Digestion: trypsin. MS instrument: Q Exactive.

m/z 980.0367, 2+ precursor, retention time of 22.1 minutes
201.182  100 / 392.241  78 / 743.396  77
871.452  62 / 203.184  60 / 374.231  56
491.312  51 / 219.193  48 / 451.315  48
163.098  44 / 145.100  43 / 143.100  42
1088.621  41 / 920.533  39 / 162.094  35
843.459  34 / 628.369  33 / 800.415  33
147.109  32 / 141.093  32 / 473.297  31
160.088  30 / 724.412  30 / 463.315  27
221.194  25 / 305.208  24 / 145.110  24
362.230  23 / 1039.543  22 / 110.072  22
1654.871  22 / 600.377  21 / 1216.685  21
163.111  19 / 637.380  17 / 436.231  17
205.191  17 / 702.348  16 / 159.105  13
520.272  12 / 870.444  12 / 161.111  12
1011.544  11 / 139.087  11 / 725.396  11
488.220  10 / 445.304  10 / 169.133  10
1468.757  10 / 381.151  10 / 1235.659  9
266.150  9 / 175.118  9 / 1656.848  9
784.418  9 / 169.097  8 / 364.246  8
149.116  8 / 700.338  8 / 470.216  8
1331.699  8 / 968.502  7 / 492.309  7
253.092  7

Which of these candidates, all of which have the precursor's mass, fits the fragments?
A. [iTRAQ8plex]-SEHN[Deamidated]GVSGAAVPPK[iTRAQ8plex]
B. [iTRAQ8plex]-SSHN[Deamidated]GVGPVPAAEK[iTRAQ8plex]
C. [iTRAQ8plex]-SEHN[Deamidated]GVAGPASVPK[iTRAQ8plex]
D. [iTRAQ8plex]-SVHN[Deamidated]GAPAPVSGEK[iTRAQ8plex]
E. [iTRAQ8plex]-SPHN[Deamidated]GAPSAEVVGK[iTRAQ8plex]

[iTRAQ8plex]-SVHN[Deamidated]GAPAPVSGEK[iTRAQ8plex], listed as D.

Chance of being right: 0.99
Peak assignments:
mz,ion
110.072,immonium H
169.097,int. AP
253.092,int. HN[Deamidated]
266.150,int. PAP
305.208,cleaved tag
364.246,a1
381.151,int. HN[Deamidated]GA
392.241,b1
451.315,y1
463.315,a2
473.297,b2-H2O
491.312,b2
520.272,b8²⁺
600.377,a3
628.369,b3
637.380,y3
724.412,y4
743.396,b4
784.418,y13²⁺
800.415,b5
843.459,a6
871.452,b6
920.533,y6
968.502,b7
1011.544,a8
1039.543,b8
1088.621,y8
1216.685,y10
1235.659,b10
1331.699,y11
1468.757,y12